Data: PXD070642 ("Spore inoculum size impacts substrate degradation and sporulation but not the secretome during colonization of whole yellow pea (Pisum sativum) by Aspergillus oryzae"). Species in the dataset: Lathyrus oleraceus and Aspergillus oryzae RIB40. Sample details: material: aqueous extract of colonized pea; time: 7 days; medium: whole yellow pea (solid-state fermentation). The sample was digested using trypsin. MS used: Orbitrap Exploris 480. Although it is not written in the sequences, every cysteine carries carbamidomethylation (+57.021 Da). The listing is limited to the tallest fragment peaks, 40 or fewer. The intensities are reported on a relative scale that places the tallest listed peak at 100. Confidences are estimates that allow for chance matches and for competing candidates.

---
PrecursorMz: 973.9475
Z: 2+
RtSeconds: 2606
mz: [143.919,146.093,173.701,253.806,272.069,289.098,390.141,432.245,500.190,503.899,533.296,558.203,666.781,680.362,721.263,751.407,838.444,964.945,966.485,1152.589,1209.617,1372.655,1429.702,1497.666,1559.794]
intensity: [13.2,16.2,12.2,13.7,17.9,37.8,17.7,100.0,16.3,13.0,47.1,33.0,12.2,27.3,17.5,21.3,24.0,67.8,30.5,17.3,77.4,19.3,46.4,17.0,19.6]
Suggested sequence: QCTQGYGSVQSAFTPSTK
Estimated confidence: confident
Molecular formula: C82H127N23O30S | Calculated mass: 1945.8840 Da | Precursor error: -1.8 ppm | Intensity explained: 86% | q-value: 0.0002 | Precursor neutral mass: 1945.880 Da | Order taken from the database: Q1-C2, S8-V9, P15-K18
Peak labels: 272.07 (b(2)-NH3), 289.10 (b(2)), 390.14 (b(3)), 432.25 (y(4)), 500.19 (b(4)-H2O), 533.30 (y(5)), 558.20 (b(5)-NH3), 680.36 (y(6)), 721.26 (b(6)-NH3), 751.41 (y(7)), 838.44 (y(8)), 964.95 (prec-H2O++), 966.49 (y(9)), 1152.59 (y(11)), 1209.62 (y(12)), 1372.66 (y(13)), 1429.70 (y(14)), 1497.67 (b(14)-H2O)